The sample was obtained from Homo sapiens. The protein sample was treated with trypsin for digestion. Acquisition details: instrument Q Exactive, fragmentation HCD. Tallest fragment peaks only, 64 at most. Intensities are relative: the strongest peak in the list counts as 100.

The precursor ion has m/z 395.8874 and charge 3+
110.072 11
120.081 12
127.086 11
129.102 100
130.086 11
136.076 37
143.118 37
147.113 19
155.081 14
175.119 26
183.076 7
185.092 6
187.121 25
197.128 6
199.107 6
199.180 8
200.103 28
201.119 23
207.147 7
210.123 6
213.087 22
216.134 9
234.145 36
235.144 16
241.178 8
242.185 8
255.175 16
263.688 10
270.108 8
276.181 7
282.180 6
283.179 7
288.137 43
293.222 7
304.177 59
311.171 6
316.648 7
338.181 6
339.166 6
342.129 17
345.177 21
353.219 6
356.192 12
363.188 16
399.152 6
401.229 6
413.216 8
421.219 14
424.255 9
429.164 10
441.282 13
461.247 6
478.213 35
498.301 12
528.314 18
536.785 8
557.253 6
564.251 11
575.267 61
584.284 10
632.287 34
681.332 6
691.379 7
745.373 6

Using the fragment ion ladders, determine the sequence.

Precursor neutral mass is 1184.640 Da (m/z 395.8874, charge state 3+).

y ladder from the C-terminus, baseline water + proton = 19.018:
y1 147.113: +128.095 = K
y2 234.145: +87.032 = S
y3 363.188: +129.043 = E
y4 478.213: +115.025 = D
y5 575.267: +97.054 = P
y6 632.287: +57.020 = G
y7 745.373: +113.086 = L/I
From the end of the y ladder to the whole peptide (MH+): 440.27 = a stretch that the mass alone does not identify

We read the b series from the N-terminus, starting from a proton (1.007):
b2 242.185: +241.178 = a gap consistent with K + L/I
b4 441.282: +199.097 = a gap consistent with A + Q

Sequence with mass gaps: <gap 241.178><gap 199.097>LGPDESK. Leu and Ile weigh the same, so both are written L.

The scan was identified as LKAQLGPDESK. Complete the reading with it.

Gap 241.178 -> LK (241.179)
Gap 199.097 -> AQ (199.096)
The peptide's calculated mass is 1184.640 Da.

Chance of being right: 0.99
What each peak is: 147.113: y(1), 234.145: y(2), 363.188: y(3), 478.213: y(4), 575.267: y(5), 288.137: y(5) 2+, 632.287: y(6), 316.648: y(6) 2+, 745.373: y(7), 536.785: y(10) 2+, 242.185: b(2), 441.282: b(4), 129.102: y(1)-H2O, 130.086: y(1)-NH3, 216.134: y(2)-H2O, 345.177: y(3)-H2O, 557.253: y(5)-H2O, 424.255: b(4)-NH3, 270.108: internal GPD, 342.129: internal PDE, 399.152: internal GPDE, 429.164: internal PDES